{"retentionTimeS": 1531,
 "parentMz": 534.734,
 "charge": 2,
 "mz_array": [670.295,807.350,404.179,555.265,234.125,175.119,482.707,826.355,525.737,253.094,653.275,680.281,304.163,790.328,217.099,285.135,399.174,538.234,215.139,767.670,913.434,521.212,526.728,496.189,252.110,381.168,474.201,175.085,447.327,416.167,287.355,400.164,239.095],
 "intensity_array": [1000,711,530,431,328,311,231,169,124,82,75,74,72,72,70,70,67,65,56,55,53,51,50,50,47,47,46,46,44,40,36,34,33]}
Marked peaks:
- y(1) +R, 175.12
- y(2) +E, 304.16
- y(4) +NH, 555.27
- y(5) +D, 670.30
- y(6) +H, 807.35
- y(6)^2, 404.18
- b(3) +NFH, 399.17
- y(4)-17, 538.23
- y(6)-17, 790.33
- b(3)-18, 381.17
- b(4)-18, 496.19
- a(2), 234.13
- int(NH), 252.11
- int(HD), 253.09
- int(FH), 285.14
- int(FHD), 400.16
Leading candidate: NFHDNHER
Match probability: 99%
Modifications: none; Elemental formula: C44H61N17O15; Matched intensity: 76%; Cleavages seen: 5 of 7; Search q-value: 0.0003; Precursor neutral mass: 1067.453 Da; Residues whose order the peaks leave open: N1-F2, N5-H6

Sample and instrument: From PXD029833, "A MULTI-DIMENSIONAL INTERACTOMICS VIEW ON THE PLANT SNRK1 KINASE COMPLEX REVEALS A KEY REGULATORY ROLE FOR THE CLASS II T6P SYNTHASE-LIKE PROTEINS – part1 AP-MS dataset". The sample was prepared from Arabidopsis thaliana. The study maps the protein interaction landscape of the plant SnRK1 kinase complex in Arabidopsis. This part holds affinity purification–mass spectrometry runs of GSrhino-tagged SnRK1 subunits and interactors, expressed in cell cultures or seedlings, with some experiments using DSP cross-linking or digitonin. Digestion: trypsin.